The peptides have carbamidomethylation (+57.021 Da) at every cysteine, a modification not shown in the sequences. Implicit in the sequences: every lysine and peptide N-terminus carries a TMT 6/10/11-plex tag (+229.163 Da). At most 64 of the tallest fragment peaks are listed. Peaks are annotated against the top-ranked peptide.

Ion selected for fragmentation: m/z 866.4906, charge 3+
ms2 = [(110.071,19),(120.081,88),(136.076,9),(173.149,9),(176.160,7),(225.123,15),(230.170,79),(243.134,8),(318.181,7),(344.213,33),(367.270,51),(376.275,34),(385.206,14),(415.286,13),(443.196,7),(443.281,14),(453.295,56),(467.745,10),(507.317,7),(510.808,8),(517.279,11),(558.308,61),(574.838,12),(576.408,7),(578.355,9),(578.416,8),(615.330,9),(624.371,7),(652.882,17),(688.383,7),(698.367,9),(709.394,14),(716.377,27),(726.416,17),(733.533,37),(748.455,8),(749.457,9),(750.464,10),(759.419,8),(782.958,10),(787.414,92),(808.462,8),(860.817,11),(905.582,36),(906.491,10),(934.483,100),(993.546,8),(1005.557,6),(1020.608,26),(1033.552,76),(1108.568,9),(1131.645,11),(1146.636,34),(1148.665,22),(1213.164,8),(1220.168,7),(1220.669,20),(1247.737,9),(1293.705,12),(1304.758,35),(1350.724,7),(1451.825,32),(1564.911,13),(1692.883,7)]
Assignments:
376.275: y1 +K
733.533: y2 +K
367.270: y2 2+
905.582: y4 +GD
453.295: y4 2+
1020.608: y5 +D
510.808: y5 2+
1148.665: y6 +Q
574.838: y6 2+
1247.737: y7 +V
624.371: y7 2+
1304.758: y8 +G
652.882: y8 2+
1451.825: y9 +F
726.416: y9 2+
1564.911: y10 +I
782.958: y10 2+
344.213: b1 +N
443.281: b2 +V
558.308: b3 +D
615.330: b4 +G
716.377: b5 +T
787.414: b6 +A
934.483: b7 +F
1033.552: b8 +V
1146.636: b9 +I
1293.705: b10 +F
1350.724: b11 +G
1692.883: b14 +VQD
1131.645: y6-NH3
698.367: b5-H2O
415.286: a2
688.383: a5
759.419: a6
906.491: a7
1005.557: a8
860.817: prec-NH3 3+
318.181: internal-AFV
120.081: F immonium
230.170: intact tag
Top candidate: NVDGTAFVIFGVQDGDKK [99%]
Modified residues: only the fixed ones
Formula: C109[13C]12H192N25[15N]3O34
Monoisotopic mass: 2596.4469 Da
Precursor error: +1.2 ppm
Share of listed intensity explained: 83%
Protein: Complement C3 (C3, P01027)
Location: 265-282
Species: Mus musculus
Neutral mass: 2596.450 Da

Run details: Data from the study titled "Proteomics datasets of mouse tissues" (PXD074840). Organism(s): Mus musculus. Recorded for this sample: strain: C57BL/6N; sex: male and female mixed in TMT set. enzyme=trypsin. Note that the data were acquired on Orbitrap Exploris 240 with HCD fragmentation.